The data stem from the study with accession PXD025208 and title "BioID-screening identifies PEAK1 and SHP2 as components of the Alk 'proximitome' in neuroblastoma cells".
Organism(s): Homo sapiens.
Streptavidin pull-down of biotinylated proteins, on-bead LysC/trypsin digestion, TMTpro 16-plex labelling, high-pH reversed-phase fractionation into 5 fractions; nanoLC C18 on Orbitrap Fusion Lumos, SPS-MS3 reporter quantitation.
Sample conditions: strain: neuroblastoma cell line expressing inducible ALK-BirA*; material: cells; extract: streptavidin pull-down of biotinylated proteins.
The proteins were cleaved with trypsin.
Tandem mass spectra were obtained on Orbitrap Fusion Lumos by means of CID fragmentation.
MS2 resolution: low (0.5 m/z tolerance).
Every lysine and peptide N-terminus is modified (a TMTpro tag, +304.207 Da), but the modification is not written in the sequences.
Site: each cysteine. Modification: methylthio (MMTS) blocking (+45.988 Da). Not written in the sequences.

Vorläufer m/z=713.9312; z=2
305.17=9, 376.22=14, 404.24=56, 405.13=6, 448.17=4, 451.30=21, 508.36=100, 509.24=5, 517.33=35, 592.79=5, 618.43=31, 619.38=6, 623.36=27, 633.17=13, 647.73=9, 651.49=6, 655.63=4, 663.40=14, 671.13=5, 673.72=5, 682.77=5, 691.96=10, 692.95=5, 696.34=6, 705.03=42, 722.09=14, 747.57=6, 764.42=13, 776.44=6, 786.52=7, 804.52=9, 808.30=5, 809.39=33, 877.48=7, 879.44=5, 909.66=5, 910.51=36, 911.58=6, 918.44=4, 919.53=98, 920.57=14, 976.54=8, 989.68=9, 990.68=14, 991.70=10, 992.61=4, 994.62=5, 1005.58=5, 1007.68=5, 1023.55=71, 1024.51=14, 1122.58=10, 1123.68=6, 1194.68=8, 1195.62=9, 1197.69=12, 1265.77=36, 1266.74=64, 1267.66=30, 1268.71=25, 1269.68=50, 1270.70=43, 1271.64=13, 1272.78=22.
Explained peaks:
451.30 y(1) +K
508.36 y(2) +G
623.36 y(3) +D
809.39 y(4) +W
910.51 y(5) +T
1023.55 y(6) +L
404.24 b(1) +V
517.33 b(2) +L
618.43 b(3) +T
804.52 b(4) +W
919.53 b(5) +D
976.54 b(6) +G
1005.58 y(6)-H2O
786.52 b(4)-H2O
376.22 a(1)
776.44 a(4)
705.03 precursor-H2O²⁺
405.13 b(1) iso1
509.24 y(2) iso1
619.38 b(3) iso1
911.58 y(5) iso1
920.57 b(5) iso1
1024.51 y(6) iso1
Putative IDs: {"VLTWDGK": "99%"}
Modified residues: only the fixed ones
Chemical formula: C54[13C]14H109N11[15N]4O17
Theoretical neutral mass: 1425.8477 Da
Explained intensity: 55%
Backbone bonds with an ion: 6 of 6
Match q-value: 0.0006
Protein match: Ubiquitin carboxyl-terminal hydrolase 36 (USP36, Q9P275)
Position in protein: 1042-1048
Order taken from the database: none